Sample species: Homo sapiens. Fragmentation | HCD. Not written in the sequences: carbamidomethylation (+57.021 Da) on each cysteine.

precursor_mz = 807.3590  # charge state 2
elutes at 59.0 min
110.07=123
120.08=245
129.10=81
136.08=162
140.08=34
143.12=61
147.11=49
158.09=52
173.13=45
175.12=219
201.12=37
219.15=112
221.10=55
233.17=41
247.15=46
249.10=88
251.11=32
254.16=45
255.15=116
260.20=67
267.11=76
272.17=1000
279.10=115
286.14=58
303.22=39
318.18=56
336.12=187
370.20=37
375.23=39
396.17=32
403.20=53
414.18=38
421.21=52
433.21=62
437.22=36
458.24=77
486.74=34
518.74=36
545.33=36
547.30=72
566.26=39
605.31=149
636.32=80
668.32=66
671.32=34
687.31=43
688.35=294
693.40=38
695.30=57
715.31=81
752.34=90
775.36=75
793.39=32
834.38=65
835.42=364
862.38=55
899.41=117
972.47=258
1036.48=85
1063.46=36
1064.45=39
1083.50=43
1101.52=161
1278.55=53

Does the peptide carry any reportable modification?
Yes, it carries oxidation on M8.

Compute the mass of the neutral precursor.
That works out to 1612.703 Da: (m/z − 1.00728) × 2.

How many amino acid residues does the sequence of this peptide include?
13 residues long.

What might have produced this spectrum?
YDGIEHFM[Oxidation]FGEPR [0.99]

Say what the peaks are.
175.12 [y1]; 272.17 [y2]; 458.24 [y4]; 605.31 [y5]; 752.34 [y6]; 899.41 [y7]; 1036.48 [y8]; 518.74 [y8^2]; 668.32 [y11^2]; 279.10 [b2]; 336.12 [b3]; 715.31 [b6]; 862.38 [b7]; 158.09 [y1-NH3]; 254.16 [y2-H2O]; 255.15 [y2-NH3]; 688.35 [y6-CH4SO]; 835.42 [y7-CH4SO]; 972.47 [y8-CH4SO]; 486.74 [y8-CH4SO^2]; 1101.52 [y9-CH4SO]; 636.32 [y11-CH4SO^2]; 1278.55 [b11-CH4SO]; 251.11 [a2]; 687.31 [a6]; 834.38 [a7]; 775.36 [p-CH4SO^2]; 249.10 [int. EH-H2O]; 267.11 [int. EH]; 286.14 [int. DGI]; 396.17 [int. EHF-H2O]; 414.18 [int. EHF]; 437.22 [int. GIEH]; 110.07 [imm. H]; 120.08 [imm. F]; 136.08 [imm. Y]

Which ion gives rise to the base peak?
m/z 272.17 is identified as y2, representing the last 2 residues (PR), charge 1+.

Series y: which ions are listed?
y1, y2, y4, y5, y6, y7, y8 and y11.

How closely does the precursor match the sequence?
The m/z calculates to 807.3563, so the error is +3.4 ppm.